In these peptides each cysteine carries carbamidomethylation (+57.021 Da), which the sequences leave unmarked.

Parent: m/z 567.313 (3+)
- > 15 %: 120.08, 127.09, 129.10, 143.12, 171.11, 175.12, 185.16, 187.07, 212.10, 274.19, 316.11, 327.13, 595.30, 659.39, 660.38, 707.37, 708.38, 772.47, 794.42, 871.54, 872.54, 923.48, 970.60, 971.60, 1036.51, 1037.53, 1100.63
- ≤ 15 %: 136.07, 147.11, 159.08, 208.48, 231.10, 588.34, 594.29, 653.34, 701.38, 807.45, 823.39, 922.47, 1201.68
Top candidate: IGEEATEVVLAAKDVR
Match confidence: 99%
Competing matches: none close
Molecular formula: C73H126N20O26
Monoisotopic mass: 1698.9152 Da
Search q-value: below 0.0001
Identified fragments:
143.12: a2
171.11: b2
175.12: y1
274.19: y2
316.11: internal GEE
588.34: y5
659.39: y6
772.47: y7
871.54: y8
970.60: y9
971.60: y9 M+1

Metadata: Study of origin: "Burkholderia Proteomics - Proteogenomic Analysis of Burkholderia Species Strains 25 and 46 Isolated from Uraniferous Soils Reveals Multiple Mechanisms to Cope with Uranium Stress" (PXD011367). Origin (species): Burkholderia sp. H5.7(2011). Proteolytic enzyme: trypsin. Spectra from Q Exactive.